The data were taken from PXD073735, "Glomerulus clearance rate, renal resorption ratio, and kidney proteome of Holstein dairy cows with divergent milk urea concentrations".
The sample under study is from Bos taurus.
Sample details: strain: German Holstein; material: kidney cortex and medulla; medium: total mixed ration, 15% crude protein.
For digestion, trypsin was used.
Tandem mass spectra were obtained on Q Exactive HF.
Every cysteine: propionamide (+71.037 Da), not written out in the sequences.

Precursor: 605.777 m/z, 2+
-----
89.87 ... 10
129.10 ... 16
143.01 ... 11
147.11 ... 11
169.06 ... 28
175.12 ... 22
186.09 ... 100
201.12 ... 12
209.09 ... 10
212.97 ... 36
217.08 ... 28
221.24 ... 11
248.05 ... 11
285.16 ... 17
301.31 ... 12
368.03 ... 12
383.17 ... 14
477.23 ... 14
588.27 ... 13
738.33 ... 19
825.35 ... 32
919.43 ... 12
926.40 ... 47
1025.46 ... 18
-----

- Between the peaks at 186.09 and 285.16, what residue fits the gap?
  Measured gap 99.07 versus residue mass 99.07: a match to valine (V).

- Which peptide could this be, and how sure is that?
  GQVTSSCSSQR, 0.99

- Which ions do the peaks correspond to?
  b2-NH3	169.06
y1	175.12
b2	186.09
internal VT	201.12
b3	285.16
y7	825.35
y8	926.40
y9	1025.46

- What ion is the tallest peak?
  The peak at m/z 186.09 comes from b2, that is, the first 2 residues (GQ), charge 1+.

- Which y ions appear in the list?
  y1, y7, y8 and y9.

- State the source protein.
  PGM2L1 protein (PGM2L1, A5PKH8), residues 119 to 129.